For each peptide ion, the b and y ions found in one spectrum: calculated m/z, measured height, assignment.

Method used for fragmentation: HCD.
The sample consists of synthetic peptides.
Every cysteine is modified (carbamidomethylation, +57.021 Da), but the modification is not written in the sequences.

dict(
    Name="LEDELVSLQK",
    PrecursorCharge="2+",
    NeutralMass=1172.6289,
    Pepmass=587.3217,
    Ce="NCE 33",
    data={147.11: (24.0, "y1"), 243.13: (56.0, "b2"), 275.17: (23.0, "y2"), 358.16: (56.0, "b3"), 388.26: (24.0, "y3"), 475.29: (82.0, "y4"), 487.20: (16.0, "b4"), 574.36: (50.0, "y5"), 600.29: (5.0, "b5"), 687.44: (35.0, "y6"), 786.39: (3.0, "b7"), 816.48: (28.0, "y7"), 931.51: (100.0, "y8"), 1060.55: (35.0, "y9")}
)

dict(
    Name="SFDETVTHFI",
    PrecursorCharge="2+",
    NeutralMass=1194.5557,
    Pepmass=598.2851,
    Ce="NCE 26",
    data={132.10: (2.0, "y1"), 235.11: (37.0, "b2"), 279.17: (6.0, "y2"), 350.13: (24.0, "b3"), 416.23: (14.0, "y3"), 459.20: (1.0, "b8²⁺"), 479.18: (6.0, "b4"), 481.23: (1.0, "y8²⁺"), 517.28: (21.0, "y4"), 554.77: (3.0, "y9²⁺"), 580.22: (3.0, "b5"), 616.35: (17.0, "y5"), 717.39: (32.0, "y6"), 846.44: (24.0, "y7"), 917.40: (5.0, "b8"), 961.46: (100.0, "y8"), 1064.47: (4.0, "b9"), 1108.53: (2.0, "y9")}
)

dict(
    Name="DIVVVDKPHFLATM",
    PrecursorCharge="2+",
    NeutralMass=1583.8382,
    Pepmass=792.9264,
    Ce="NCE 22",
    data={150.06: (6.0, "y1"), 229.12: (54.0, "b2"), 251.11: (14.0, "y2"), 322.14: (7.0, "y3"), 328.19: (79.0, "b3"), 427.26: (66.0, "b4"), 435.23: (7.0, "y4"), 526.32: (24.0, "b5"), 575.82: (26.0, "b10²⁺"), 582.30: (7.0, "y5"), 629.34: (23.0, "y11²⁺"), 632.36: (57.0, "b11²⁺"), 641.35: (12.0, "b6"), 667.88: (100.0, "b12²⁺"), 678.87: (42.0, "y12²⁺"), 718.40: (59.0, "b13²⁺"), 769.45: (6.0, "b7"), 816.41: (23.0, "y7"), 944.50: (15.0, "y8"), 1003.56: (8.0, "b9"), 1059.53: (41.0, "y9"), 1150.63: (11.0, "b10"), 1158.60: (46.0, "y10"), 1257.67: (26.0, "y11"), 1263.71: (7.0, "b11")}
)

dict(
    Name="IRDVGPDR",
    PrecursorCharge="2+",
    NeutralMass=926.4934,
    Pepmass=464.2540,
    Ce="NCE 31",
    data={175.12: (100.0, "y1"), 270.19: (14.3, "b2"), 385.22: (21.4, "b3"), 444.22: (21.4, "y4"), 484.29: (7.1, "b4"), 541.31: (21.4, "b5"), 543.29: (35.7, "y5"), 658.32: (42.8, "y6"), 753.39: (92.9, "b7")}
)

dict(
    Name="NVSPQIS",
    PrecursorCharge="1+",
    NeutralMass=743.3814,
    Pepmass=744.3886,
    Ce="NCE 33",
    data={106.05: (3.0, "y1"), 214.12: (39.0, "b2"), 301.15: (12.0, "b3"), 444.25: (100.0, "y4"), 526.26: (10.0, "b5"), 531.28: (11.0, "y5"), 639.35: (7.0, "b6")}
)

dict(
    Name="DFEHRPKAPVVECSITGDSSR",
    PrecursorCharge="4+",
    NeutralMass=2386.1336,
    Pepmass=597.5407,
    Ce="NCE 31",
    data={175.12: (6.0, "y1"), 262.15: (2.0, "y2"), 263.10: (2.0, "b2"), 311.64: (7.0, "y6²⁺"), 349.18: (19.0, "y3"), 426.23: (1.0, "b11³⁺"), 464.21: (10.0, "y4"), 469.25: (7.0, "b12³⁺"), 491.25: (3.0, "b8²⁺"), 521.23: (46.0, "y5"), 522.59: (1.0, "b13³⁺"), 529.20: (2.0, "b4"), 539.78: (2.0, "b9²⁺"), 589.31: (18.0, "b10²⁺"), 620.32: (2.0, "y17³⁺"), 622.28: (100.0, "y6"), 622.98: (8.0, "b16³⁺"), 638.84: (22.0, "b11²⁺"), 685.31: (10.0, "b5"), 703.36: (21.0, "b12²⁺"), 735.36: (12.0, "y7"), 783.38: (11.0, "b13²⁺"), 803.40: (2.0, "y15²⁺"), 822.40: (10.0, "y8"), 826.90: (27.0, "b14²⁺"), 883.44: (5.0, "b15²⁺"), 981.49: (4.0, "b8"), 982.43: (3.0, "y9")}
)

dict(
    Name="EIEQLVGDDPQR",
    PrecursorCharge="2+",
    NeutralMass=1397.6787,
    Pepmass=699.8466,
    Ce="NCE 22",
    data={243.13: (6.0, "b2"), 372.18: (5.0, "b3"), 400.23: (17.0, "y3"), 500.24: (10.0, "b4"), 514.26: (6.0, "y9²⁺"), 515.26: (11.0, "y4"), 578.78: (13.0, "y10²⁺"), 613.32: (27.0, "b5"), 630.28: (9.0, "y5"), 687.31: (100.0, "y6"), 712.39: (31.0, "b6"), 769.41: (4.0, "b7"), 786.37: (53.0, "y7"), 884.44: (4.0, "b8"), 899.46: (18.0, "y8"), 999.46: (5.0, "b9"), 1027.52: (10.0, "y9"), 1156.56: (7.0, "y10"), 1224.57: (1.0, "b11")}
)

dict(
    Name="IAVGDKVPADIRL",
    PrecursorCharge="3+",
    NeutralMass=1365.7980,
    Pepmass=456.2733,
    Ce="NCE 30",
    data={185.13: (29.0, "b2"), 284.20: (1.0, "b3"), 288.20: (5.0, "y2"), 342.71: (19.0, "y6²⁺"), 401.29: (49.0, "y3"), 513.80: (1.0, "y9²⁺"), 516.31: (6.0, "y4"), 542.31: (12.0, "y10²⁺"), 584.34: (2.0, "b6"), 587.35: (7.0, "y5"), 591.85: (24.0, "y11²⁺"), 627.36: (27.0, "y12²⁺"), 684.40: (100.0, "y6"), 783.47: (13.0, "y7"), 911.57: (2.0, "y8"), 1083.62: (2.0, "y10")}
)

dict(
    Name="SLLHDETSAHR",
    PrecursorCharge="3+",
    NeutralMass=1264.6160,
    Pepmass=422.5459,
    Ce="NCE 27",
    data={156.59: (8.0, "y2²⁺"), 175.12: (20.0, "y1"), 192.11: (6.0, "y3²⁺"), 201.12: (26.0, "b2"), 235.63: (10.0, "y4²⁺"), 286.15: (7.0, "y5²⁺"), 312.18: (22.0, "y2"), 348.17: (3.0, "b6²⁺"), 383.21: (30.0, "y3"), 398.70: (1.0, "b7²⁺"), 408.19: (6.0, "y7²⁺"), 451.27: (4.0, "b4"), 470.25: (44.0, "y4"), 476.72: (100.0, "y8²⁺"), 533.26: (62.0, "y9²⁺"), 566.29: (6.0, "b5"), 571.29: (16.0, "y5"), 589.80: (8.0, "y10²⁺"), 695.34: (11.0, "b6"), 700.34: (13.0, "y6"), 796.38: (4.0, "b7"), 815.36: (44.0, "y7"), 883.42: (1.0, "b8"), 952.42: (2.0, "y8")}
)

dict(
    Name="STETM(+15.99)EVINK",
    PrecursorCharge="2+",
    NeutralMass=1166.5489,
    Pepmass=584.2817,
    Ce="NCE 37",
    data={147.11: (33.0, "y1"), 189.09: (44.0, "b2"), 261.16: (100.0, "y2"), 318.13: (3.0, "b3"), 374.24: (63.0, "y3"), 419.18: (4.0, "b4"), 425.72: (6.0, "y7²⁺"), 473.31: (29.0, "y4"), 602.35: (33.0, "y5"), 695.26: (3.0, "b6"), 749.39: (21.0, "y6"), 850.43: (32.0, "y7"), 979.48: (17.0, "y8")}
)

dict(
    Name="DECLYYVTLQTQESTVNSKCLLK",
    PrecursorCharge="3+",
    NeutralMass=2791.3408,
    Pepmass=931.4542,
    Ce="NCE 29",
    data={147.11: (12.9, "y1"), 245.08: (25.8, "b2"), 260.20: (12.9, "y2"), 405.11: (100.0, "b3"), 518.19: (29.0, "b4"), 533.31: (12.9, "y4"), 681.25: (12.9, "b5"), 754.39: (9.7, "y13²⁺"), 818.42: (29.0, "y14²⁺"), 844.32: (6.5, "b6"), 862.48: (19.4, "y7"), 874.96: (25.8, "y15²⁺"), 925.49: (64.5, "y16²⁺"), 961.55: (6.5, "y8"), 975.02: (58.1, "y17²⁺"), 1056.55: (87.1, "y18²⁺"), 1138.09: (58.1, "y19²⁺"), 1149.63: (19.4, "y10"), 1194.63: (16.1, "y20²⁺"), 1278.67: (16.1, "y11"), 1406.73: (12.9, "y12"), 1507.78: (22.6, "y13"), 1635.84: (12.9, "y14")}
)

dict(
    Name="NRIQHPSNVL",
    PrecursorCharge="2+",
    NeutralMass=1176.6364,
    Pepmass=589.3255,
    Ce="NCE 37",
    data={132.10: (1.0, "y1"), 231.17: (2.0, "y2"), 271.15: (7.0, "b2"), 325.18: (15.0, "b5²⁺"), 373.71: (4.0, "b6²⁺"), 384.24: (3.0, "b3"), 417.22: (17.0, "b7²⁺"), 474.24: (29.0, "b8²⁺"), 512.29: (28.0, "b4"), 523.78: (5.0, "b9²⁺"), 529.30: (5.0, "y5"), 649.35: (100.0, "b5"), 833.44: (1.0, "b7"), 947.48: (8.0, "b8")}
)

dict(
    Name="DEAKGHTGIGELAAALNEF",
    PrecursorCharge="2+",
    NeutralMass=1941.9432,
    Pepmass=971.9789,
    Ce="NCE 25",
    data={245.08: (6.3, "b2"), 295.13: (4.8, "y2"), 409.17: (19.0, "y3"), 522.26: (15.9, "y4"), 593.29: (11.1, "y5"), 604.80: (4.8, "b12²⁺"), 638.29: (7.9, "b6"), 640.32: (9.5, "b13²⁺"), 664.33: (9.5, "y6"), 675.84: (25.4, "b14²⁺"), 711.35: (49.2, "b15²⁺"), 735.37: (7.9, "y7"), 739.34: (4.8, "b7"), 767.90: (33.3, "b16²⁺"), 814.43: (4.8, "y16²⁺"), 824.92: (46.0, "b17²⁺"), 848.45: (4.8, "y8"), 849.94: (7.9, "y17²⁺"), 889.44: (100.0, "b18²⁺"), 909.44: (17.5, "b9"), 1095.51: (4.8, "b11"), 1208.59: (9.5, "b12"), 1279.63: (14.3, "b13"), 1350.66: (14.3, "b14"), 1421.70: (11.1, "b15"), 1534.79: (9.5, "b16")}
)

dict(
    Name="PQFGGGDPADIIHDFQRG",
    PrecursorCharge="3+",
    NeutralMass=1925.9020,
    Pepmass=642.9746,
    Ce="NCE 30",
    data={226.12: (87.0, "b2"), 373.19: (16.0, "b3"), 380.18: (28.0, "y6²⁺"), 430.21: (5.0, "b4"), 436.72: (6.0, "y7²⁺"), 493.26: (12.0, "y8²⁺"), 507.27: (22.0, "y4"), 550.78: (8.0, "y9²⁺"), 622.29: (32.0, "y5"), 634.82: (100.0, "y11²⁺"), 659.28: (29.0, "b7"), 692.34: (4.0, "y12²⁺"), 720.85: (5.0, "y13²⁺"), 749.36: (10.0, "y14²⁺"), 759.35: (67.0, "y6"), 777.87: (33.0, "y15²⁺"), 851.40: (53.0, "y16²⁺"), 872.44: (29.0, "y7"), 942.40: (14.0, "b10"), 985.52: (8.0, "y8"), 1055.48: (6.0, "b11"), 1100.55: (10.0, "y9"), 1268.64: (16.0, "y11")}
)